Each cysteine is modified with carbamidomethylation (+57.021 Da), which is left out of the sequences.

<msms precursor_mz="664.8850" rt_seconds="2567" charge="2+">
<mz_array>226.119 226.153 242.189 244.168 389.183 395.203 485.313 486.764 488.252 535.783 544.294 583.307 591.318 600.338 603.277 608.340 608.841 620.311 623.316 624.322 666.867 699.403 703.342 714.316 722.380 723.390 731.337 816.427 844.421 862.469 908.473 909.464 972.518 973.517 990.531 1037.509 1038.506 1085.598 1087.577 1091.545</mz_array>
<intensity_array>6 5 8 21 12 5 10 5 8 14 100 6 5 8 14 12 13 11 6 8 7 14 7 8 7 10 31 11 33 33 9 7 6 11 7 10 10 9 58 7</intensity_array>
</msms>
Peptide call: LKPQYVDQIPK
How sure: near certain, 99%
PTMs: none
Formula: C62H101N15O17
Theoretical neutral mass: 1327.7500 Da
Intensity explained: 71%
Measured neutral mass: 1327.755 Da
Order taken from the database: P10-K11
Fragment annotation: 226.12 internal PQ | 242.19 b2 | 244.17 y2 | 389.18 internal PQY | 485.31 y4 | 486.76 b8^2 | 488.25 internal PQYV | 535.78 y9-NH3^2 | 544.29 y9^2 | 583.31 y5-NH3 | 600.34 y5 | 603.28 internal PQYVD | 608.34 y10^2 | 608.84 y10^2 13C | 699.40 y6 | 731.34 internal PQYVDQ | 862.47 y7 | 972.52 b8 | 973.52 y8-NH3 | 990.53 y8 | 1085.60 b9 | 1087.58 y9

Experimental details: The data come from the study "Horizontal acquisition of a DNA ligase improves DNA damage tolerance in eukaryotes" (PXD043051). Taxon: Adineta vaga. Experimental condition: material: whole animal soluble protein extract. Enzyme: trypsin. The instrument used was timsTOF Pro.